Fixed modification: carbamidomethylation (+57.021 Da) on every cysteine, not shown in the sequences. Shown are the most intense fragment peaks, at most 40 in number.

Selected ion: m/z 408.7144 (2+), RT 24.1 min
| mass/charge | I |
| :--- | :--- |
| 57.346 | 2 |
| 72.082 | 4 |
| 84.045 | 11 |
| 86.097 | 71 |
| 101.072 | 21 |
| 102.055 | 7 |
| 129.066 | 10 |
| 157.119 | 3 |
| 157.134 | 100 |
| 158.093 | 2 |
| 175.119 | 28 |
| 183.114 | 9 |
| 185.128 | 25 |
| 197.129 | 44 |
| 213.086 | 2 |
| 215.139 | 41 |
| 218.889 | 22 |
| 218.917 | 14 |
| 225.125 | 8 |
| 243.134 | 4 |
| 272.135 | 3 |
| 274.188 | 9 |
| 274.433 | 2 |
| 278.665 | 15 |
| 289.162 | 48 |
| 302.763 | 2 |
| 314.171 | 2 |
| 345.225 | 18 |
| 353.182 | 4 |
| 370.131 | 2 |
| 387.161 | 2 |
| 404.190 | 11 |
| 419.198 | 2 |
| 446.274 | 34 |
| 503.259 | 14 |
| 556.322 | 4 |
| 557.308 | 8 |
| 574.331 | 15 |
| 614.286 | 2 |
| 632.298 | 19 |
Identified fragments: Imm-V 72.082; Imm-E-18 84.045; Imm-L/I 86.097; Imm-E 102.055; a2 157.134; y1-17 158.093; y1 175.119; b2 185.128; internal LE-28 215.139; internal LE-18 225.125; internal LE 243.134; y2-17 272.135; y2 289.162; b3 314.171; y3-17 387.161; y3 404.190; y4 503.259; y5-18 614.286; y5 632.298
Candidate: ALEVDNR, probability 0.99
Mods: none | Calculated mass: 815.4137 Da | Precursor error: +0.6 ppm | Matched intensity: 62% | Bond coverage: 5 of 6 | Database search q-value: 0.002 | Neutral mass: 815.414 Da | Peptide ends: one end was not made by the enzyme

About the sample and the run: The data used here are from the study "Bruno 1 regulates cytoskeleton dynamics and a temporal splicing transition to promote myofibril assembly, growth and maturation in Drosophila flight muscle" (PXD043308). Source species: Drosophila melanogaster. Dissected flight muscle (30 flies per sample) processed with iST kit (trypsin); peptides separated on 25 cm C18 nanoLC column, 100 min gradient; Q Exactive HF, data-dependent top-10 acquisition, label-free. Conditions of this sample: material: flight muscle. Peptides were generated by digestion with trypsin. Setup: Q Exactive HF, HCD.